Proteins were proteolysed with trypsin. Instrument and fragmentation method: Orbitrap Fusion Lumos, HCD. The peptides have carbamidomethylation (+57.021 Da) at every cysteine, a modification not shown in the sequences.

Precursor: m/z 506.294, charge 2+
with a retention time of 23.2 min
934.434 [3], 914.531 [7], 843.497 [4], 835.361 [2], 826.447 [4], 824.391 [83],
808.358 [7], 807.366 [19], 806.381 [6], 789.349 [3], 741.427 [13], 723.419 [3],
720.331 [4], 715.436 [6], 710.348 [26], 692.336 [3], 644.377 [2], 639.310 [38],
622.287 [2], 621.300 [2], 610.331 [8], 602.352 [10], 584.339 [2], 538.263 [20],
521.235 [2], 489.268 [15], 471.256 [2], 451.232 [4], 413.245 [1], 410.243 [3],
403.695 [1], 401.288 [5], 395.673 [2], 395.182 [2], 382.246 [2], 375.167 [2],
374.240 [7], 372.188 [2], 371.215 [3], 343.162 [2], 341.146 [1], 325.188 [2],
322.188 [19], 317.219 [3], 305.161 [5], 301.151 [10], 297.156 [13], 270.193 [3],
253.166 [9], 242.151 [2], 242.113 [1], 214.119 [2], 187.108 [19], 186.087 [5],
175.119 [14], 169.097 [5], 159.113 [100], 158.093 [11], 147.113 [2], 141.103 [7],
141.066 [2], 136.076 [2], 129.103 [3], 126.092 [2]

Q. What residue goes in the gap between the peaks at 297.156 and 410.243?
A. The gap comes to 113.087. The residue that fits is leucine or isoleucine (L/I), residue mass 113.084.

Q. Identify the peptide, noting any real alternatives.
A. PAQILDGK[+42.0106]K (prob. 0.90)

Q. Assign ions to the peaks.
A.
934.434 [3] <none>, 914.531 [7] <y8>, 843.497 [4] <y7>, 835.361 [2] <none>, 826.447 [4] <none>, 824.391 [83] <none>,
808.358 [7] <none>, 807.366 [19] <none>, 806.381 [6] <none>, 789.349 [3] <none>, 741.427 [13] <none>, 723.419 [3] <none>,
720.331 [4] <none>, 715.436 [6] <y6>, 710.348 [26] <none>, 692.336 [3] <none>, 644.377 [2] <none>, 639.310 [38] <none>,
622.287 [2] <none>, 621.300 [2] <none>, 610.331 [8] <none>, 602.352 [10] <y5>, 584.339 [2] <y5-H2O>, 538.263 [20] <none>,
521.235 [2] <none>, 489.268 [15] <y4>, 471.256 [2] <y4-H2O>, 451.232 [4] <none>, 413.245 [1] <y7-H2O++>, 410.243 [3] <b4>,
403.695 [1] <none>, 401.288 [5] <none>, 395.673 [2] <none>, 395.182 [2] <none>, 382.246 [2] <a4>, 375.167 [2] <none>,
374.240 [7] <y3>, 372.188 [2] <none>, 371.215 [3] <none>, 343.162 [2] <none>, 341.146 [1] <none>, 325.188 [2] <none>,
322.188 [19] <none>, 317.219 [3] <y2>, 305.161 [5] <none>, 301.151 [10] <none>, 297.156 [13] <b3>, 270.193 [3] <none>,
253.166 [9] <none>, 242.151 [2] <none>, 242.113 [1] <none>, 214.119 [2] <none>, 187.108 [19] <none>, 186.087 [5] <none>,
175.119 [14] <none>, 169.097 [5] <b2>, 159.113 [100] <none>, 158.093 [11] <none>, 147.113 [2] <y1>, 141.103 [7] <a2>,
141.066 [2] <none>, 136.076 [2] <none>, 129.103 [3] <y1-H2O>, 126.092 [2] <K(ac)-NH3 immonium>

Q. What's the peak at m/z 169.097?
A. Assignment for m/z 169.097: b2, i.e. the first 2 residues (PA), charge 1+.

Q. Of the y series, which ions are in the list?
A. y1, y2, y3, y4, y5, y6, y7 and y8.